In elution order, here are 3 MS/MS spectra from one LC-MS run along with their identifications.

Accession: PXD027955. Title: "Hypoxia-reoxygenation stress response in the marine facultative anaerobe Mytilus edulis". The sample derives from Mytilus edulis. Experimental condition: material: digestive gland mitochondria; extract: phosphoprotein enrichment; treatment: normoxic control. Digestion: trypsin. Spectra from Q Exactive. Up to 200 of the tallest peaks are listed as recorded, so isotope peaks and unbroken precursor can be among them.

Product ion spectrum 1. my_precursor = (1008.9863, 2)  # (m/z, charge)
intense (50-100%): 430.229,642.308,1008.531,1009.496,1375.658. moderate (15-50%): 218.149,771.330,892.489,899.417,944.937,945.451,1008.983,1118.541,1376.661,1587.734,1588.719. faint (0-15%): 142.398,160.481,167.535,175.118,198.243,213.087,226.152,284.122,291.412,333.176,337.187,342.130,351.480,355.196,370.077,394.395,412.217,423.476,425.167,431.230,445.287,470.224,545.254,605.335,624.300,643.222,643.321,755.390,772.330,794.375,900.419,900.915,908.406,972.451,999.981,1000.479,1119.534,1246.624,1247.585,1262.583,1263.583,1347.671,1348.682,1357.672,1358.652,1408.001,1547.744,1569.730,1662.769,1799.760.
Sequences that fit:
1) KPEDWDKPEHIPDPDAK, near certain, 99%
Monoisotopic mass: 2015.9589 Da
Backbone bonds with an ion: 12 of 16
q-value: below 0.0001
Labelled peaks: internal PD (213.087); y2+ (218.149); b2+ (226.152); internal PDA (284.122); y3+ (333.176); b3-H2O+ (337.187); internal PED (342.130); b3+ (355.196); y4-H2O+ (412.217); internal PDPD (425.167); y4+ (430.229); y4+ iso1 (431.230); b4+ (470.224); y5+ (545.254); y6-H2O+ (624.300); y6+ (642.308); y7+ (755.390); b6+ (771.330); b6+ iso1 (772.330); b13++ (794.375); b7+ (899.417); b7+ iso1 (900.419); y16++ (944.937); prec-H2O++ (999.981); prec-H2O++ iso1 (1000.479); prec++ (1008.983); y10+ (1118.541); y11+ (1246.624); b10+ (1262.583); b10+ iso1 (1263.583); a11+ (1347.671); a11+ iso1 (1348.682); b11+ (1375.658); b11+ iso1 (1376.661); y13+ (1547.744); b13-H2O+ (1569.730); b13+ (1587.734); y14+ (1662.769)

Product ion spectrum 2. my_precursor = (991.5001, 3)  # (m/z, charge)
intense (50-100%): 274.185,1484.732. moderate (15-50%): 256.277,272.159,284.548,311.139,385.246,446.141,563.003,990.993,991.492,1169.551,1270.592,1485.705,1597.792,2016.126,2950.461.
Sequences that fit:
1) SAILFDAETGEQIITLTGHDQELTDVR, very likely, 90%
Monoisotopic mass: 2971.4775 Da
Backbone bonds with an ion: 7 of 26
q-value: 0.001
Labelled peaks: b3+ (272.159); y2+ (274.185); b4+ (385.246); prec+++ (991.492); y10+ (1169.551); y11+ (1270.592); y13+ (1484.732); y14+ (1597.792)

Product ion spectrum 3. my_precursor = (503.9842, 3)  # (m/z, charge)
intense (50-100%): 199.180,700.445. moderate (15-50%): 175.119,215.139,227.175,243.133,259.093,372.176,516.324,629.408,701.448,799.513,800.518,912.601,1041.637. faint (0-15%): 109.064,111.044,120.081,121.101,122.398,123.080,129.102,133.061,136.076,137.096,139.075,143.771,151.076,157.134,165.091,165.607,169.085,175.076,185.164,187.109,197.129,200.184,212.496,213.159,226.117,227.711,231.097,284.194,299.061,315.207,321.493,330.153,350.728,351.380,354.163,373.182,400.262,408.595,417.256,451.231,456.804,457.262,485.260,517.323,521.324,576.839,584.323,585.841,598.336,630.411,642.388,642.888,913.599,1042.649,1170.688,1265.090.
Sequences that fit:
1) LLLEELVAIVNKR, near certain, 99%
Monoisotopic mass: 1508.9290 Da
Backbone bonds with an ion: 10 of 12
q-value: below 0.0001
Labelled peaks: y1+ (175.119); internal LV-CO (185.164); a2+ (199.180); a2+ iso1 (200.184); internal LV (213.159); internal LE-CO (215.139); b2+ (227.175); internal EE-CO (231.097); internal LE (243.133); internal EE (259.093); y5++ (315.207); y6++ (350.728); internal LEE-H2O (354.163); internal LEE (372.176); internal LEE iso1 (373.182); y7++ (400.262); y3+ (417.256); y8++ (456.804); internal LLEE (485.260); y4+ (516.324); y4+ iso1 (517.323); y9++ (521.324); y10-H2O++ (576.839); y10++ (585.841); b5+ (598.336); y5+ (629.408); y5+ iso1 (630.411); y11++ (642.388); y11++ iso1 (642.888); y6+ (700.445); y6+ iso1 (701.448); y7+ (799.513); y7+ iso1 (800.518); y8+ (912.601); y8+ iso1 (913.599); y9+ (1041.637); y9+ iso1 (1042.649); y10+ (1170.688)